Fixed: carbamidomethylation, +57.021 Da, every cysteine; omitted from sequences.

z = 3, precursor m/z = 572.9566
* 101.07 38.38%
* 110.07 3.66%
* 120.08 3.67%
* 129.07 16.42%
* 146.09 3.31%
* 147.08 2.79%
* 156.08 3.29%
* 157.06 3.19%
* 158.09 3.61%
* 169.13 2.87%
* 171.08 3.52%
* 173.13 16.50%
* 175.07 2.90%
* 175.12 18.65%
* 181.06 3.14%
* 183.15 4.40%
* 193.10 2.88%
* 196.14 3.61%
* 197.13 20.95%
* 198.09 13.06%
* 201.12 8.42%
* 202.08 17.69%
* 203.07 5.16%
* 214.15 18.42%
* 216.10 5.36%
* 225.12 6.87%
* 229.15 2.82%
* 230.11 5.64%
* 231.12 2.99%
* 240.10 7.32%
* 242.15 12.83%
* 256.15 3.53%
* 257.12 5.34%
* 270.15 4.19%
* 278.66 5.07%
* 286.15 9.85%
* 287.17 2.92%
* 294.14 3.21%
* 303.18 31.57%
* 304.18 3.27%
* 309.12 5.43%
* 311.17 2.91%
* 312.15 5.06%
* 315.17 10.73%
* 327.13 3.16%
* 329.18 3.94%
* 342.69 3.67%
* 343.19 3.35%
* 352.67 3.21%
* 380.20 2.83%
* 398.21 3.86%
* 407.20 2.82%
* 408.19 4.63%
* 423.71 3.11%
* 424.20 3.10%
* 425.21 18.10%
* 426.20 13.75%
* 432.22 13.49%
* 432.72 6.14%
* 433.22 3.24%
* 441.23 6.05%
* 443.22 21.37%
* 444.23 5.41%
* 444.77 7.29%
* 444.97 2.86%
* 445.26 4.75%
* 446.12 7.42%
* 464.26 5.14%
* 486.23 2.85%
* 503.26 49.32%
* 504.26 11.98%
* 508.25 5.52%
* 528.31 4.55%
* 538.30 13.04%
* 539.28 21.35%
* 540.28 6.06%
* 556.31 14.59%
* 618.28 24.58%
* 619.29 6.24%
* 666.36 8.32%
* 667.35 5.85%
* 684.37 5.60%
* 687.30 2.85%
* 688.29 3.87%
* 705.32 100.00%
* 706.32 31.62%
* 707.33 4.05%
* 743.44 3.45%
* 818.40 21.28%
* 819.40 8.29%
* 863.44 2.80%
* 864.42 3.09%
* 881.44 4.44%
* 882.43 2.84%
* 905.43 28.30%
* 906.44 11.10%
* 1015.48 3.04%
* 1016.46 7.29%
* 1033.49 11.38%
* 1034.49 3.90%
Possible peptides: unassigned
Measured neutral mass: 1715.848 Da

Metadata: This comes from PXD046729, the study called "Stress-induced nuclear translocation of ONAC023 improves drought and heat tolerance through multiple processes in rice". The sample originates from Oryza sativa. The study asks how the rice NAC transcription factor ONAC023 is moved into the nucleus under drought and heat stress. Anti-FLAG immunoprecipitation followed by mass spectrometry was done on seedlings of a line overexpressing FLAG-tagged ONAC023 and on wild-type seedlings, after drought or heat stress, in two repeats, to find interacting proteins. Recorded for this sample: strain: Zhonghua 11 (japonica); material: seedlings; extract: anti-FLAG immunoprecipitation, in-gel trypsin digest. MS used: LTQ Orbitrap Velos. Fragment masses are of low resolution, good to about 0.5 m/z.